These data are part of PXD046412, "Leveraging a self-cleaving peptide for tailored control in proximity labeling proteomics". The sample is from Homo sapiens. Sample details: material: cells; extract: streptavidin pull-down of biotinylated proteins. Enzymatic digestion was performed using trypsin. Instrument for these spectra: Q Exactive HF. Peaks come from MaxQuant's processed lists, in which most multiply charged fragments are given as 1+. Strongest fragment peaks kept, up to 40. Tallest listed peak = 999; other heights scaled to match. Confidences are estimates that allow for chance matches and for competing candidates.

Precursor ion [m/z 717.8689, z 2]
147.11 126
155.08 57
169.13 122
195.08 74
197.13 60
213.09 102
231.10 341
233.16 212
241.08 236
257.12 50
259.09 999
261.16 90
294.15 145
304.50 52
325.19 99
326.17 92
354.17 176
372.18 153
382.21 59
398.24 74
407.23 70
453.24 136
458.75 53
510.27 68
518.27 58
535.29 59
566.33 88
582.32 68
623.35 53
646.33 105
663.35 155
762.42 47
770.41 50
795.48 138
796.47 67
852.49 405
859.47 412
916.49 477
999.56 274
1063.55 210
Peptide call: EEIFGPVQQIM[+15.9949]K, probability 99%
Monoisotopic mass: 1433.7225 Da | Error: +0.6 ppm | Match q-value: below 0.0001 | Protein's organism: Homo sapiens | Precursor neutral mass: 1433.723 Da
Ion assignments:
147.11: y1+
294.15: y2+
407.23: y3+
535.29: y4+
663.35: y5+
762.42: y6+
859.47: y7+
916.49: y8+
458.75: y8++
1063.55: y9+
259.09: b2+
372.18: b3+
518.27: y4-NH3+
646.33: y5-NH3+
852.49: y8-CH4SO+
999.56: y9-CH4SO+
241.08: b2-H2O+
354.17: b3-H2O+
231.10: a2+
155.08: internal GP
169.13: internal PV-CO
197.13: internal PV
233.16: internal IF-CO
257.12: internal QQ
261.16: internal IF
325.19: internal PVQ
382.21: internal GPVQ
453.24: internal PVQQ
566.33: internal PVQQI